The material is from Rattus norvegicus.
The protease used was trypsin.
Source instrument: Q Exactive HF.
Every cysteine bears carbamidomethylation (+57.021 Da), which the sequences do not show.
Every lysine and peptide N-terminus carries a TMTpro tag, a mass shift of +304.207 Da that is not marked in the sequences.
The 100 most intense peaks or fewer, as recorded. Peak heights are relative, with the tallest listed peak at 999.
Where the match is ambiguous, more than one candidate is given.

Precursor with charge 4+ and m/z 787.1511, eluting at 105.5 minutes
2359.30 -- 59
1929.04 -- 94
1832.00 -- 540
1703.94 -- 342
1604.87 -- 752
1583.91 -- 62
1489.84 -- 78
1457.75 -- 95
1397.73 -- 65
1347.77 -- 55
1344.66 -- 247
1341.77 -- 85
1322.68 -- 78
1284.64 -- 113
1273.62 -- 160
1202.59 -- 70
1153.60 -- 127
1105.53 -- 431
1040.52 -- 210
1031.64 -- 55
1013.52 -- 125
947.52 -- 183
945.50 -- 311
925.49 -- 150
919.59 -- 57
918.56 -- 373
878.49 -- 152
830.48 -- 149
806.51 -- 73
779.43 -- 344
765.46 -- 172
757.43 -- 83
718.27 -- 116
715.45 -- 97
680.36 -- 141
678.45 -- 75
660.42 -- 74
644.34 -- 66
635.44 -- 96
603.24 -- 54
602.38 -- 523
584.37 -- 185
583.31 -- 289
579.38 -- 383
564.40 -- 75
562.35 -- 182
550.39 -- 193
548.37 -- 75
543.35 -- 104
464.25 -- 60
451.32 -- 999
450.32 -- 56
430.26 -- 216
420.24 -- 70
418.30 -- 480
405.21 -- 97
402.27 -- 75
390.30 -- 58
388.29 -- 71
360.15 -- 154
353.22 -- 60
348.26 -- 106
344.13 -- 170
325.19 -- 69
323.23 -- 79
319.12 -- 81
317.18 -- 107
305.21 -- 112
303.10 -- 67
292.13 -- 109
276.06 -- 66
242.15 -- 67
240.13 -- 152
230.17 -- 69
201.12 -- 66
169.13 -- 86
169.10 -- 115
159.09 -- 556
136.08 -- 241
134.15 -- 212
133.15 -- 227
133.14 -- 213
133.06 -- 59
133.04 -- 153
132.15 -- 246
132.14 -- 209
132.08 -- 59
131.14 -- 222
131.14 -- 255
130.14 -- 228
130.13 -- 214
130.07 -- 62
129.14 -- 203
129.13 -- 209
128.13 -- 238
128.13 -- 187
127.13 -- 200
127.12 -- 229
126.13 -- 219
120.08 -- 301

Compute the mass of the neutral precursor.
Result 3144.575 Da; calc: (m/z − 1.00728) × 4.

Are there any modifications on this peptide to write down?
Modifications to report: none.

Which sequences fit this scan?
LPSPMDCPAALYQLMLDCWQK 99%

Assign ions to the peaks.
mz,ion
126.13,reporter
127.12,reporter
127.13,reporter
128.13,reporter
128.13,reporter
129.13,reporter
129.14,reporter
130.13,reporter
130.14,reporter
131.14,reporter
131.14,reporter
132.14,reporter
132.15,reporter
133.04,immonium C(cam)
133.14,reporter
133.15,reporter
134.15,reporter
136.08,immonium Y
159.09,immonium W
169.10,int PA
240.13,int PAA
242.15,int QL
276.06,int DC
292.13,int YQ
305.21,cleaved tag
344.13,int PMD
353.22,int PAAL
390.30,a1
405.21,int LYQ
418.30,b1
451.32,y1
562.35,y2-NH3
579.38,y2
584.37,b3-H2O
602.38,b3
644.34,int PAALYQ
765.46,y3
830.48,b5
925.49,y4
945.50,b6
1040.52,y5
1105.53,b7
1153.60,y6
1202.59,b8
1273.62,b9
1284.64,y7
1344.66,b10
1397.73,y8
1457.75,b11

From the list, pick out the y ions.
y1, y2, y3, y4, y5, y6, y7 and y8.

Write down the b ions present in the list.
b1, b3, b5, b6, b7, b8, b9, b10 and b11.